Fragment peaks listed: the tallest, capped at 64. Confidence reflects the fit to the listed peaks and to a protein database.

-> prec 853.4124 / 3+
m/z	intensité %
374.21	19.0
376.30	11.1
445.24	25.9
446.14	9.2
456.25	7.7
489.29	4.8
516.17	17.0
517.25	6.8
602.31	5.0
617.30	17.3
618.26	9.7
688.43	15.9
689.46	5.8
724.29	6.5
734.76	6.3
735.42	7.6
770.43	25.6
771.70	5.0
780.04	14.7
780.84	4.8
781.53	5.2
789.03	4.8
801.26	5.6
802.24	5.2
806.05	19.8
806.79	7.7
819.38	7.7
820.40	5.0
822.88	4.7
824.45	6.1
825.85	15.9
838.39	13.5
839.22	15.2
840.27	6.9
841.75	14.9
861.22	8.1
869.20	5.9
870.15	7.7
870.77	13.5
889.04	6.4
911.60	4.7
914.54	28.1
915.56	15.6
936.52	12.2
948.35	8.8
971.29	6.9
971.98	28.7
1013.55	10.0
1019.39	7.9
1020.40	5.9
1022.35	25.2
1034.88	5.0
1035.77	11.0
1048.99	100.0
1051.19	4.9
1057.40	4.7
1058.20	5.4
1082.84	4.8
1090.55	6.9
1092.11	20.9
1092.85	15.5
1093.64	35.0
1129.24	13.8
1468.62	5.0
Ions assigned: 374.21 y3; 445.24 y4; 446.14 y4 iso1; 516.17 y5; 517.25 y5 iso1; 617.30 y6; 688.43 y7; 689.46 y7 iso1; 734.76 b11²⁺; 770.43 b12²⁺; 806.05 b13²⁺; 819.38 y8; 820.40 y8 iso1; 822.88 y17²⁺; 914.54 b5; 915.56 b5 iso1; 948.35 y9; 1019.39 y10; 1020.40 y10 iso1; 1022.35 b17²⁺; 1057.40 b18²⁺; 1090.55 y11; 1092.85 b19²⁺; 1468.62 b11
Interpretation: (+229.16)-TYFC(+57.02)LPGADDVAAEMATAAAQR
How sure: 99%
PTMs: a TMT 6/10/11-plex tag on the N-terminus and carbamidomethylation on C4
Mass error: +0.4 ppm
Intensity explained: 39%
Backbone bonds with an ion: 10 of 21
From protein: Uncharacterized protein (PAPYR_3552, A0ABQ8ULW4)
Taxon: Paratrimastix pyriformis
Observed mass: 2557.215 Da
Residues whose order the peaks leave open: T1-L5, P6-V11, A20-R22

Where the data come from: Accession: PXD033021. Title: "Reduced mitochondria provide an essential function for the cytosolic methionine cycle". The sample derives from Paratrimastix pyriformis. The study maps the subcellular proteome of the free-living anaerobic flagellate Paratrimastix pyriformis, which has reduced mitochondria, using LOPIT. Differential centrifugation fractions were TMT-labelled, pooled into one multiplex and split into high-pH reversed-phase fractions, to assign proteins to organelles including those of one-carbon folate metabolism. Conditions of this sample: material: cells; tmt channels: differential centrifugation subcellular fractions (LOPIT). Protease: trypsin. Instrument: Orbitrap Fusion; fragmentation: CID. Fragment m/z values are accurate only to about 0.5.